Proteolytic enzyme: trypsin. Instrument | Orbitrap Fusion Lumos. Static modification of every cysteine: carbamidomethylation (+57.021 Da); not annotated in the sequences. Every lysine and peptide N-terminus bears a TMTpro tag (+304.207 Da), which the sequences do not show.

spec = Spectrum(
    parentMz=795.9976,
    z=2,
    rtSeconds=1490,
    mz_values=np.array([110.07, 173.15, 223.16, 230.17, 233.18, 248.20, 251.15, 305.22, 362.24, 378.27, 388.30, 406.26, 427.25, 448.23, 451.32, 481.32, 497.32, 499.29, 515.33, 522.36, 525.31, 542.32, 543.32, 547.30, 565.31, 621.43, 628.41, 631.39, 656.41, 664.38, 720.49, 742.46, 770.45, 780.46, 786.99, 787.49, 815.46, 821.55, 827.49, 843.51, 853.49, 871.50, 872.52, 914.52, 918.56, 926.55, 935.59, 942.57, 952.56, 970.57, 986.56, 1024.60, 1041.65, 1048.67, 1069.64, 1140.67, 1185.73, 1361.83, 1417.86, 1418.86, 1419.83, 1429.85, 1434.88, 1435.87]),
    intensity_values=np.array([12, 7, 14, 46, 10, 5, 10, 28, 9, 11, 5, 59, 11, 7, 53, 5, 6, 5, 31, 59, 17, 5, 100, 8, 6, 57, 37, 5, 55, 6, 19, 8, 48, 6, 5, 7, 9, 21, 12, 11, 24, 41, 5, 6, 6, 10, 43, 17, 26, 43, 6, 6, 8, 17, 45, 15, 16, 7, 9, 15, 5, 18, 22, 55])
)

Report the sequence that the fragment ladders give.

A precursor at m/z 795.9976 with charge 2+ means a neutral mass of 1589.981 Da.

y-ion ladder, read starting at the C-terminus, from H2O plus a proton (19.018):
y1 451.32: +432.30 = K(+304.21)
y2 522.36: +71.04 = A
y3 621.43: +99.07 = V
y4 720.49: +99.06 = V
y5 821.55: +101.06 = T
y6 935.59: +114.04 = N
y7 1048.67: +113.08 = L/I
y8 1185.73: +137.06 = H
MH+ exceeds the last y ion by 405.26, corresponding to T with the terminal +304.21

b series, read from the N-terminus, starting from a proton (1.007):
b1 406.26: +405.25 = T with the terminal +304.21
b2 543.32: +137.06 = H
b3 656.41: +113.09 = L/I
b4 770.45: +114.04 = N
b5 871.50: +101.05 = T
b6 970.57: +99.07 = V
b7 1069.64: +99.07 = V
b8 1140.67: +71.03 = A
MH+ minus water minus the last b ion: 432.31 = K(+304.21)

The matched sequence, THINTVVAK, has a theoretical mass of 1589.975 Da. Note that the steps do not separate L from I.

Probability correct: 99%
Fragment matches: 110.07 is H immonium | 223.16 is int HI-CO | 251.15 is int HI | 305.22 is intact tag | 378.27 is a1 | 406.26 is b1 | 427.25 is b5-H2O^2 | 451.32 is y1 | 515.33 is a2 | 522.36 is y2 | 525.31 is b2-H2O | 543.32 is b2 | 621.43 is y3 | 628.41 is a3 | 656.41 is b3 | 720.49 is y4 | 742.46 is a4 | 770.45 is b4 | 786.99 is precursor-H2O^2 | 787.49 is precursor-NH3^2 | 821.55 is y5 | 843.51 is a5 | 853.49 is b5-H2O | 871.50 is b5 | 918.56 is y6-NH3 | 935.59 is y6 | 942.57 is a6 | 952.56 is b6-H2O | 970.57 is b6 | 1041.65 is a7 | 1048.67 is y7 | 1069.64 is b7 | 1140.67 is b8 | 1185.73 is y8